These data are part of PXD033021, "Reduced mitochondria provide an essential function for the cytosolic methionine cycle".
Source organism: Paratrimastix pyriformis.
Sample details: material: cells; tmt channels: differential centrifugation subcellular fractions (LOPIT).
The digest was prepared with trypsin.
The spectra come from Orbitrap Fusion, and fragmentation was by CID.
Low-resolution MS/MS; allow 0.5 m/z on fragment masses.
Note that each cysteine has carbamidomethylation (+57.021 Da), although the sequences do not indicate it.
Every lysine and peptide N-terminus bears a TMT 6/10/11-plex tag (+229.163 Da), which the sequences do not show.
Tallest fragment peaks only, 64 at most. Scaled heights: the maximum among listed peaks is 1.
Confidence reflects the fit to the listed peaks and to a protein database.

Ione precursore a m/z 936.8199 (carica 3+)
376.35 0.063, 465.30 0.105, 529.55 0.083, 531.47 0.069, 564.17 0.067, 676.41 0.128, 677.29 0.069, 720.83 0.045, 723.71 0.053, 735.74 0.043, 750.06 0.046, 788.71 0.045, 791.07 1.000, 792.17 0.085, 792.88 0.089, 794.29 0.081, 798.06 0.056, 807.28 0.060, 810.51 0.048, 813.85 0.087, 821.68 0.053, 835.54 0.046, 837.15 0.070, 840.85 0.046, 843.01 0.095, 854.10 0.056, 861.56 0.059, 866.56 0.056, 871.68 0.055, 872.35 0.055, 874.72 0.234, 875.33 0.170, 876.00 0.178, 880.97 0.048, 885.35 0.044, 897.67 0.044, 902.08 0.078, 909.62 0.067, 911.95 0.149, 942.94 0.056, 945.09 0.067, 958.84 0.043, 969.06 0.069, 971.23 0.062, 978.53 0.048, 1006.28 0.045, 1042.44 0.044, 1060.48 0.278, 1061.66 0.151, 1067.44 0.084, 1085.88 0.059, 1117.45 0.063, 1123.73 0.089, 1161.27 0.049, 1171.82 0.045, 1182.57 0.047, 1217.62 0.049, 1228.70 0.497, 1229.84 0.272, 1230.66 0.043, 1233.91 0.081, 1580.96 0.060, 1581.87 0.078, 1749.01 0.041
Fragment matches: y1 376.35, y3 564.17, y5 807.28, y8 978.53, y10 1182.57, y14 1580.96, y14^2+ 791.07, y16 1749.01, y16^2+ 874.72, y18^2+ 969.06, y20^2+ 1067.44, b3 529.55, b4 676.41, b6 872.35, b7^2+ 465.30, b8 1060.48, b10 1228.70, b14^2+ 813.85, b4 13C 677.29, b8 13C 1061.66, b10 13C 1229.84
ID: DLAFPVGMPAPPGFGFGGGGWGMK (high)
PTMs: only the fixed ones
Formula: C127[13C]8H196N28[15N]2O31S2
Share of listed intensity explained: 55%
Species: Paratrimastix pyriformis
Stretches of unproven order: D1-A3, P5-V6, P9-A10, P11-F14, G15-F16, G20-W21, G22-M23